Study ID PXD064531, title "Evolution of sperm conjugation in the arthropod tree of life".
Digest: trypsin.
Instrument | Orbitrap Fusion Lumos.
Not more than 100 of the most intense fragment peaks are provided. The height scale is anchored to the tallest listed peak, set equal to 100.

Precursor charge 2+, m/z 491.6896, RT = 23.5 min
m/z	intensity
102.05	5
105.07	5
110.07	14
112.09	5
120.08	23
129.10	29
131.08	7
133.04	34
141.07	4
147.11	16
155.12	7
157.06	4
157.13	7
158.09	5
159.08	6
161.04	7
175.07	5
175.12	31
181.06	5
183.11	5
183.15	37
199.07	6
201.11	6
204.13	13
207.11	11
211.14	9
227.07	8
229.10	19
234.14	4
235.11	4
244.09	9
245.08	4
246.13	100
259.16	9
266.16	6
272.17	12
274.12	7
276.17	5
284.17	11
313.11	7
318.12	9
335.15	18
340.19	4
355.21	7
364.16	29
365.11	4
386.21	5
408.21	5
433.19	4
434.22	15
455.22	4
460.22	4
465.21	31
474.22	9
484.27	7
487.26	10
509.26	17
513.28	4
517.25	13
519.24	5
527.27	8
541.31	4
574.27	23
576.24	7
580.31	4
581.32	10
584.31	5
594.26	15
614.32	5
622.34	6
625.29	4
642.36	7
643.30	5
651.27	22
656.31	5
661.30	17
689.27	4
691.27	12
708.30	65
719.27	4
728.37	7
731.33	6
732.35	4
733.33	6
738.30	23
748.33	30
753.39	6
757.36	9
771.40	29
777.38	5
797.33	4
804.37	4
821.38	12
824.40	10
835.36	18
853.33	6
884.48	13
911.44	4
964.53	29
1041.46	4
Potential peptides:
- EDSC(+57.02)GVC(+57.02)R: firm
PTMs: carbamidomethylation on C4 and carbamidomethylation on C7
Molecular formula: C35H59N13O16S2
Bond coverage: 6 of 7
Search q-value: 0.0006
Measured neutral mass: 981.365 Da
Order taken from the database: C4-G5
Fragment assignments: {"a1": 102.05, "imm. R-NH3": 112.09, "imm. C(cam)": 133.04, "y1-NH3": 158.09, "y1": 175.12, "b2-H2O": 227.07, "b2": 245.08, "y2-NH3": 318.12, "y2": 335.15, "y3": 434.22, "y5": 651.27, "y6": 738.30, "y7": 853.33}